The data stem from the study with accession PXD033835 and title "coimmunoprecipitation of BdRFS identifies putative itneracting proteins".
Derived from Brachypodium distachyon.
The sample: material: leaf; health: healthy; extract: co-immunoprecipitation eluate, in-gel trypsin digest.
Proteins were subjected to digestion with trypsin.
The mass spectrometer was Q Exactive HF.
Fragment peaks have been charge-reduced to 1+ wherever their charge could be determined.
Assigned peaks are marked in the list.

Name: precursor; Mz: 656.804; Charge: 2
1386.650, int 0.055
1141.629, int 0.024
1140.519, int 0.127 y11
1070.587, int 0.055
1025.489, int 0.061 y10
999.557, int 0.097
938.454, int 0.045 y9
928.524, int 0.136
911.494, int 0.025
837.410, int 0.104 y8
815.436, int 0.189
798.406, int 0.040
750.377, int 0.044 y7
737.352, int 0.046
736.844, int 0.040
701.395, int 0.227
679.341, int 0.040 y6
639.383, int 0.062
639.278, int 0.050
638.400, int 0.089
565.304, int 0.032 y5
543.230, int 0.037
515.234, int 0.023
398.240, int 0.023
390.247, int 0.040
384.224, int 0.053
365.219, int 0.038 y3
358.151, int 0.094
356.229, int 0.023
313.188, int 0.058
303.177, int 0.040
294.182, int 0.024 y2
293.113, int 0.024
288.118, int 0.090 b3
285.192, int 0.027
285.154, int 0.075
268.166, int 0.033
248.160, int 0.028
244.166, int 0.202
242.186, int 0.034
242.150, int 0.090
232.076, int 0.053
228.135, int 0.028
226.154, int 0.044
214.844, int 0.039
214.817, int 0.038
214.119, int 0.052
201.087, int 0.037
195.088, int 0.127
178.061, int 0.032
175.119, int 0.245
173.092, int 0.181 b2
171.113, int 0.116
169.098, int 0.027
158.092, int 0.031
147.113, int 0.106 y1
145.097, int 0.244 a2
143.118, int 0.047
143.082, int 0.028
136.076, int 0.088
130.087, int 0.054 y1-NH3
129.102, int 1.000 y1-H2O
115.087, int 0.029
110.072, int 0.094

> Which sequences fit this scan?
TADSTSANAEAFK
Posterior probability: 0.99
Competing matches: n/a

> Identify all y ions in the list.
y1, y2, y3, y5, y6, y7, y8, y9, y10 and y11.

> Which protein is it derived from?
4-coumarate--CoA ligase (LOC100822696, I1J3J6), residues 390 to 402.

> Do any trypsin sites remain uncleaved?
None present.

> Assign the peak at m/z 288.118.
The signal at m/z 288.118 corresponds to b3, namely the first 3 residues (TAD), charge 1+.